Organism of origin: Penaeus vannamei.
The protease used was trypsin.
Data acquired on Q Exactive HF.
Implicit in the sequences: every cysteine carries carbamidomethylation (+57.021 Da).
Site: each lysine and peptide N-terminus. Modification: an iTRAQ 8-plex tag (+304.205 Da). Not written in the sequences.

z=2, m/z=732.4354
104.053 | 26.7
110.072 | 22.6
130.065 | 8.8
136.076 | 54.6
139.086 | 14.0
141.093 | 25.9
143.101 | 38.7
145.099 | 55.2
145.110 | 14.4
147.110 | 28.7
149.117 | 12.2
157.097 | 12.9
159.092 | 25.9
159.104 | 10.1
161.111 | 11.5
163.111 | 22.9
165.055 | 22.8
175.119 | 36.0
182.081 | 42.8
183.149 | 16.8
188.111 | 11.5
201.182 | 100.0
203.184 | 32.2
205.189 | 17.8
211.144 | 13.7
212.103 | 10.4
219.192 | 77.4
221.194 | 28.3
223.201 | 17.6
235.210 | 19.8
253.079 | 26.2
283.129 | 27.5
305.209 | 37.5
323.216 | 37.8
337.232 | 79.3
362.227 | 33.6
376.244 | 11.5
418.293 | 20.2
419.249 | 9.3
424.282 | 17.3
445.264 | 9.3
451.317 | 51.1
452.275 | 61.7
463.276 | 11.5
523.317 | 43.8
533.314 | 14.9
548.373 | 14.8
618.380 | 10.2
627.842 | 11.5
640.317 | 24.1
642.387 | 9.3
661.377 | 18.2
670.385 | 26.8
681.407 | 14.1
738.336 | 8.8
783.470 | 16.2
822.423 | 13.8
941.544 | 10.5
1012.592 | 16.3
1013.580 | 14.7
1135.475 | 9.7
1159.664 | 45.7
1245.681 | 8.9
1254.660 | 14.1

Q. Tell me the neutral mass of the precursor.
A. With 1.00728 as the proton mass, (m/z − 1.00728) × 2 = 1462.856 Da.

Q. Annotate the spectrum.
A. 451.317 y1, 681.407 y3, 1012.592 y6, 452.275 b1, 523.317 b2, 670.385 b3, 783.470 b4, 424.282 a1, 642.387 a3

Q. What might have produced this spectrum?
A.
1. FAFLTEK (confidence 95%)

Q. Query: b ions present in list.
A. b1, b2, b3 and b4.

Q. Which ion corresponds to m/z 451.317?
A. The ion at m/z 451.317 is y1, corresponding to the last residue (K), charge 1+.

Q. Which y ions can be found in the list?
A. y1, y3 and y6.